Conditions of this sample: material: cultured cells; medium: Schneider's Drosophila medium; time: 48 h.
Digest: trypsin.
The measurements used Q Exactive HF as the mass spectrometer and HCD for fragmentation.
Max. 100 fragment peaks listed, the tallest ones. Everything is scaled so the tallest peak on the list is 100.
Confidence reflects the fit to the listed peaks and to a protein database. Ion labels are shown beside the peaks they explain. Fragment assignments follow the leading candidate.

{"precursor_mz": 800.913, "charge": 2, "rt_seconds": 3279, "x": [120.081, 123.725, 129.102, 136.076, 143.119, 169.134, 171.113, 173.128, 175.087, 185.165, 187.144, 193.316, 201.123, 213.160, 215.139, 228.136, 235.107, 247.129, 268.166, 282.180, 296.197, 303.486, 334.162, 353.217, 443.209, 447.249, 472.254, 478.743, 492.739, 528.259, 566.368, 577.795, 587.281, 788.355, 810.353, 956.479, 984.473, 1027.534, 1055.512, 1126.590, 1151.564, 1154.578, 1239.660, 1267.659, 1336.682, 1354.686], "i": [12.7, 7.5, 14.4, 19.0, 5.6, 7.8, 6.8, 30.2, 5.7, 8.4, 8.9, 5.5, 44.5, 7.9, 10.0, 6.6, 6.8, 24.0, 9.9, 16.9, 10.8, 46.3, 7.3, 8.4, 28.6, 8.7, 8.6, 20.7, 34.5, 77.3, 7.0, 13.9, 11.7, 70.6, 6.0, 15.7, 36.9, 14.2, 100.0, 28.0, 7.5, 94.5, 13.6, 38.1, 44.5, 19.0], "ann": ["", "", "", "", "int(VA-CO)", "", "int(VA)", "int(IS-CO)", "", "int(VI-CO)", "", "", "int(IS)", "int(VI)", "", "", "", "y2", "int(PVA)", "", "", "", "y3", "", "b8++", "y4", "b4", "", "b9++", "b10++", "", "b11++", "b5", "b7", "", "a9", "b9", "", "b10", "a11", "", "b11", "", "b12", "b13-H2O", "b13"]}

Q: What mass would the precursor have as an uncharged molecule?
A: By the relation M = (m/z − 1.00728) × 2, M is 1599.811 Da.

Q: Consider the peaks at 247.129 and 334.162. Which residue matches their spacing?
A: The observed gap, 87.033, agrees with the residue mass of serine (S), 87.032.

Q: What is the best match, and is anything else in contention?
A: SRLDDSNPVAVISID
Confidence: near certain

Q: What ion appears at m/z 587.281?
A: m/z: 587.281 | Ion: b5 | Description: the first 5 residues (SRLDD), charge 1+

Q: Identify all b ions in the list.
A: b4, b5, b7, b8, b9, b10, b11, b12 and b13.

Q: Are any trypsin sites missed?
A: Yes, 1; the enzyme did not cut after R2.